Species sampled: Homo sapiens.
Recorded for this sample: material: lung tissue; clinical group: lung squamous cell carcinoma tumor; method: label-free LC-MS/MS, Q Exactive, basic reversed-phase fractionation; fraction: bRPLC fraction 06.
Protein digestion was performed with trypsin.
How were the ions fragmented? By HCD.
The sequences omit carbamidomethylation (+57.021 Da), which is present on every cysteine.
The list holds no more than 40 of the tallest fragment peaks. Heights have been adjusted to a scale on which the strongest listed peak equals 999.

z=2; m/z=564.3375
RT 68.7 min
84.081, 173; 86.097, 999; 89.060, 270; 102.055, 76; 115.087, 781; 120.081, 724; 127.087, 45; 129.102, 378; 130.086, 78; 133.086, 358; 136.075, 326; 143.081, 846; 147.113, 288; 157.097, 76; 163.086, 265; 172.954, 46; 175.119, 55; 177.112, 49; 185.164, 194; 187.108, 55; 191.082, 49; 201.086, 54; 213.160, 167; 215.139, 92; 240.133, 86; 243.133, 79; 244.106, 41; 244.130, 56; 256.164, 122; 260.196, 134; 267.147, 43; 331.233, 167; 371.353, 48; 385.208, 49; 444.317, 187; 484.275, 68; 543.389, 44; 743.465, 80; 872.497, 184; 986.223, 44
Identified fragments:
- y1, 147.11
- y2, 260.20
- y3, 331.23
- y4, 444.32
- y5, 543.39
- y7, 743.47
- b1, 143.08
- b2, 256.16
- b3, 385.21
- y1-H2O, 129.10
- y1-NH3, 130.09
- a1, 115.09
- internal-VL-CO, 185.16
- internal-EA, 201.09
- internal-VL, 213.16
- internal-LE-CO, 215.14
- internal-LE, 243.13
- imm(K-NH3), 84.08
- imm(L/I), 86.10
- imm(E), 102.06
Putative peptide: (carb)-VLEAEVLALK (99%)
Modified residues: carbamylation on the N-terminus; Mass error: +0.6 ppm; Backbone bonds with an ion: 8 of 9; Protein match: Merlin (NF2, P35240); Residues: 430-439; Organism: Homo sapiens; Neutral mass: 1126.660 Da